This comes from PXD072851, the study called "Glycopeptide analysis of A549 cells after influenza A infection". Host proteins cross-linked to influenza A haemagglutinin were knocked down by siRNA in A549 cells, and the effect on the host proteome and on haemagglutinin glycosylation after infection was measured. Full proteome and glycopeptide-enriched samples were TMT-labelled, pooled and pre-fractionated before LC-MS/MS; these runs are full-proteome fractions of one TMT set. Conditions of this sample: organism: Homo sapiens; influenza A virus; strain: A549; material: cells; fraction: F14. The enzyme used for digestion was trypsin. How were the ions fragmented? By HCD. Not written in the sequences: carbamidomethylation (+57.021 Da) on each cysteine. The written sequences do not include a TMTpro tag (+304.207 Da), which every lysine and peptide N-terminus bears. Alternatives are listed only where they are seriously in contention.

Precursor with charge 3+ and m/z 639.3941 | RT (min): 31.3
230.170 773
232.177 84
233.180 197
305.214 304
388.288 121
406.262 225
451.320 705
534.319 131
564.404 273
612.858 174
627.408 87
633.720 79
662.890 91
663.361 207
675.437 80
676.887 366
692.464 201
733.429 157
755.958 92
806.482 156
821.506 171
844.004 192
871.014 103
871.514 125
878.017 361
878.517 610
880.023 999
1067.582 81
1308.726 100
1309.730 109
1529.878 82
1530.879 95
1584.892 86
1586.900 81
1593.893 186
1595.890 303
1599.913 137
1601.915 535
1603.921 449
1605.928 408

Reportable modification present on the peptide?
Modifications to report: none.

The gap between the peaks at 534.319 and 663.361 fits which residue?
The two peaks differ by 129.042; this matches glutamate (E), residue mass 129.043.

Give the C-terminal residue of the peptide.
Lysine, K.

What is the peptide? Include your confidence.
TQEKEQIK - 99%

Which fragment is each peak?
{"intact tag": 305.214, "b1": 406.262, "y1": 451.320, "b2": 534.319, "y2": 564.404, "b5^2": 612.858, "y5^2": 627.408, "precursor-17^3": 633.720, "b3": 663.361, "y3-17": 675.437, "b6^2": 676.887, "y3": 692.464, "b7^2": 733.429, "y7^2": 755.958, "y4": 821.506}

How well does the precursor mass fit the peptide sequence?
The mass error is +2.3 ppm, as the calculated m/z is 639.3926.

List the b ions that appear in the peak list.
b1, b2, b3, b5, b6 and b7.

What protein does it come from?
Keratin, type II cytoskeletal 8 (KRT8, P05787, Homo sapiens), residues 89 to 96.